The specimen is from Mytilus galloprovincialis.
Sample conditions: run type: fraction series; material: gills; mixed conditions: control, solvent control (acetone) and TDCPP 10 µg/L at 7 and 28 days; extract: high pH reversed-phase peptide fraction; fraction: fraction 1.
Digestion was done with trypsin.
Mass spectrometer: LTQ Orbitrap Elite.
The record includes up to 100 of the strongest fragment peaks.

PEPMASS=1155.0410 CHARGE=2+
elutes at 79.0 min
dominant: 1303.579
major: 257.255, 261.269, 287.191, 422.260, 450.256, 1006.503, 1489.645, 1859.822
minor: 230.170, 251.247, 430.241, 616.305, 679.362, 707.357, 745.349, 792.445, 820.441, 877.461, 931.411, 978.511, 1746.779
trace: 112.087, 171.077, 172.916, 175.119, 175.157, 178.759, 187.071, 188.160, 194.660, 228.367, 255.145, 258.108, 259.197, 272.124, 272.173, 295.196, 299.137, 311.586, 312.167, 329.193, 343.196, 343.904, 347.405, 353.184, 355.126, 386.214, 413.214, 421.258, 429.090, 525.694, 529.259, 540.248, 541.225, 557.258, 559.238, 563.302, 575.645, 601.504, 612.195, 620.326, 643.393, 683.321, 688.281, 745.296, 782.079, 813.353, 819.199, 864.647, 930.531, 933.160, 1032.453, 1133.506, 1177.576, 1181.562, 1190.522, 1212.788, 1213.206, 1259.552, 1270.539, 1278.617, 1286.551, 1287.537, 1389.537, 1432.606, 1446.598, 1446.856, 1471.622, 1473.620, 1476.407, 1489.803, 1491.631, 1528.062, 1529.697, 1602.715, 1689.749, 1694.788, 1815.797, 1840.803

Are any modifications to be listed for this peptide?
Reportable modification: yes; a TMT 6/10/11-plex tag on the N-terminus, oxidation on P3 and oxidation on P9.

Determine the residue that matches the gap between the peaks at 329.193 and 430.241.
The spacing comes out at 101.048. That corresponds to threonine (T), residue mass 101.048.

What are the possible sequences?
(tmt)-GYP(ox)GSIGEP(ox)GTTGEEGETGPR
Probability correct: 90%

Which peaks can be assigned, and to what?
112.087,imm. R-NH3
171.077,int(P(ox)G)
175.119,y(1)
187.071,int(GE)
230.170,cleaved tag
255.145,y(2)-NH3
258.108,int(P(ox)GS)
259.197,a(1)
272.124,int(P(ox)GT)
272.173,y(2)
287.191,b(1)
312.167,y(3)-NH3
329.193,y(3)
413.214,y(4)-NH3
422.260,a(2)
430.241,y(4)
450.256,b(2)
557.258,int(P(ox)GSIGE)
559.238,int(P(ox)GTTGE)
563.302,b(3)
616.305,y(6)
620.326,b(4)
679.362,a(5)
707.357,b(5)
745.349,y(7)
792.445,a(6)
820.441,b(6)
877.461,b(7)
931.411,y(9)
978.511,a(8)
1006.503,b(8)
1032.453,y(10)
1133.506,y(11)
1190.522,y(12)
1286.551,y(13)-NH3
1303.579,y(13)
1432.606,y(14)
1471.622,y(15)-H2O
1489.645,y(15)
1602.715,y(16)
1689.749,y(17)
1746.779,y(18)
1859.822,y(19)